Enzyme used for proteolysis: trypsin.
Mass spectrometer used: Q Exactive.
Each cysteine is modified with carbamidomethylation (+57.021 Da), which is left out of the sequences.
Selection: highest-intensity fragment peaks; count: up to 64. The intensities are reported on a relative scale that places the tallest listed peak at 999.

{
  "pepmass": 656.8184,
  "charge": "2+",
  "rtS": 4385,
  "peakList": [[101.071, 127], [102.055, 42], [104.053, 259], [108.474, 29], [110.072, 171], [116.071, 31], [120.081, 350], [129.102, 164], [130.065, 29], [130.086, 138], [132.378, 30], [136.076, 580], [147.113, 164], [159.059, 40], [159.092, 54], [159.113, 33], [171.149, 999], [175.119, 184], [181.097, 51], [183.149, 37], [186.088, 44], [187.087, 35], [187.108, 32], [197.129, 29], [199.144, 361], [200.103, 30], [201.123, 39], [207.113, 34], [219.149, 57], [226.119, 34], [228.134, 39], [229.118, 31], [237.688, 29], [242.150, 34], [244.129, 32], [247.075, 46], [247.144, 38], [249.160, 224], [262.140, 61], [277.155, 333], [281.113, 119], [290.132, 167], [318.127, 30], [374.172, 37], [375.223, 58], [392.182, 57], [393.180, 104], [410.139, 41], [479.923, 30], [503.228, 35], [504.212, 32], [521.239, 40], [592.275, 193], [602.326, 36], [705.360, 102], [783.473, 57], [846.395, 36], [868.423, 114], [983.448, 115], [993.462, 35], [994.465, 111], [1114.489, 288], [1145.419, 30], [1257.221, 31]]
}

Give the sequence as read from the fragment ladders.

A precursor at m/z 656.8184 with charge 2+ means a neutral mass of 1311.622 Da.

With water plus a proton (19.018) as the starting point, the y ladder from the C-terminus reads:
y1 147.113: +128.095 = K
y2 262.140: +115.027 = D
y3 393.180: +131.040 = M
y4 521.239: +128.059 = Q
y5 592.275: +71.036 = A
y6 705.360: +113.085 = L/I
y7 868.423: +163.063 = Y
y8 983.448: +115.025 = D
y9 1114.489: +131.041 = M
Interval from the last y ion to the full peptide (MH+): 198.14 = maybe V + V

So far the sequence reads (198.14 Da)MDYLAQMDK, with masses in place of the unread parts. Each L may be isoleucine.

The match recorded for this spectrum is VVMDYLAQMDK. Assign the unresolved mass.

VV accounts for the 198.14 gap (calc. 198.137).
Peptide mass: 1311.620 Da (calculated).

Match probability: 0.99
Peak annotations: 101.071 = immonium Q, 104.053 = immonium M, 129.102 = y1-H2O, 130.086 = y1-NH3, 136.076 = immonium Y, 147.113 = y1, 171.149 = a2, 199.144 = b2, 200.103 = internal-AQ, 244.129 = y2-H2O, 247.075 = internal-MD, 249.160 = internal-YL-CO, 262.140 = y2, 277.155 = internal-YL, 392.182 = internal-DYL, 393.180 = y3, 410.139 = internal-MDY, 503.228 = y4-H2O, 504.212 = y4-NH3, 521.239 = y4, 592.275 = y5, 705.360 = y6, 868.423 = y7, 983.448 = y8, 1114.489 = y9